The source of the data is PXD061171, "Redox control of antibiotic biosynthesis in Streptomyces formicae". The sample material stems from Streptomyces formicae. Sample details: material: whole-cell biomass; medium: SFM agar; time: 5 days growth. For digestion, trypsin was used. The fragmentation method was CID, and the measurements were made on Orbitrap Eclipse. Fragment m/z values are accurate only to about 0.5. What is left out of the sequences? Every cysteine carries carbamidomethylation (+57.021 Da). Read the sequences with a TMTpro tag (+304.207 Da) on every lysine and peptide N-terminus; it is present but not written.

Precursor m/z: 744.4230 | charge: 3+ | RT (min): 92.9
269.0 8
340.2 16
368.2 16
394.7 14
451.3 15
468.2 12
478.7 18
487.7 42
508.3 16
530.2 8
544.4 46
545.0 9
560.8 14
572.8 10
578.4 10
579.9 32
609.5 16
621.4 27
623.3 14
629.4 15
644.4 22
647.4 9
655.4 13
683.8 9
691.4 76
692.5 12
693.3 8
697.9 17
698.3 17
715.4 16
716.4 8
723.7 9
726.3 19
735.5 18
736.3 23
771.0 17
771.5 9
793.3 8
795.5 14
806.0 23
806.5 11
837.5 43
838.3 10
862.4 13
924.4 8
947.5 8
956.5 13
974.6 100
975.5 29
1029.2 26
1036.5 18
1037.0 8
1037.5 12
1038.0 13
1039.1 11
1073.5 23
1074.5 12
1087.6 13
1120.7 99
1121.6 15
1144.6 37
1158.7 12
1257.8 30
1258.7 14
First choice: ATTLPWIAVHTDLGLYR
Match confidence: 0.99
Chemical formula: C98[13C]7H164N24[15N]2O27
Precursor mass error: +1.7 ppm
Matched intensity: 55%
Source protein: Siderophore synthetase component, ligase (KY5_5929, A0A291QHF0)
Organism: Streptomyces formicae
Order not shown by the fragments: A1-T3, P5-I7
Peak assignments:
- 974.6: y8 or b6
- 691.4: b4
- 544.4: b7++
- 837.5: y7
- 487.7: y8++
- 1144.6: y10
- 579.9: b8++
- 1257.8: b9 or y11
- 621.4: y5
- 1029.2: b16++
- 736.3: y6
- 806.0: b12++
- 1073.5: y9
- 771.0: y13++
- 697.9: b10++
- 508.3: y4
- 629.4: y11++ or b9++
- 451.3: y3
- 1087.6: b7
- 862.4: b13++
- 692.5: b4 isotope
- 1158.7: b8
- 1074.5: y9 isotope
- 838.3: y7 isotope
- 572.8: y10++
- 578.4: b3
- 947.5: b15++